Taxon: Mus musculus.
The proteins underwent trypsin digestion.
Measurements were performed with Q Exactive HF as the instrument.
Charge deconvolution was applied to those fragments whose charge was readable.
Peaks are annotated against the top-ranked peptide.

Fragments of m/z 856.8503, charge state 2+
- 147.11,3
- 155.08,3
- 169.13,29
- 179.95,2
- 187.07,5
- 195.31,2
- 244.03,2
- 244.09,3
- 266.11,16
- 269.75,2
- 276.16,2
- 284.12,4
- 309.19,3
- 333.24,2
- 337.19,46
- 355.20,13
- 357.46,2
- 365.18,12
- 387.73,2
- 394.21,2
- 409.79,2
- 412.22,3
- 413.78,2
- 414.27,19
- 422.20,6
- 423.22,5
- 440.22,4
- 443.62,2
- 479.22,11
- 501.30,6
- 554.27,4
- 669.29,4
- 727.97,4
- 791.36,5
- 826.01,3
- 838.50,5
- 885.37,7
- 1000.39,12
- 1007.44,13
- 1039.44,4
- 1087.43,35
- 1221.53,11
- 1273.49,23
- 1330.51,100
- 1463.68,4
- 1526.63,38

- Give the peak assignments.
  147.11 y1, 276.16 y2, 423.22 y3, 554.27 y4, 669.29 y5, 885.37 y7, 1000.39 y8, 1087.43 y9, 1273.49 y11, 1330.51 y12, 1526.63 y14, 187.07 b2, 284.12 b3, 440.22 b5, 266.11 b3-18, 365.18 b4-18, 422.20 b5-18, 479.22 b6-18, 412.22 a5, 155.08 int GP, 244.09 int GGE

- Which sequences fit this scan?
  EGPVGGESDSEDMFEK
Posterior probability: 0.99

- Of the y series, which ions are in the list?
  y1, y2, y3, y4, y5, y7, y8, y9, y11, y12 and y14.

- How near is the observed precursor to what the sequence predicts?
  The m/z should be 856.8514 in theory, so the error is -1.3 ppm.

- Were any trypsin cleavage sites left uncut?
  It has none.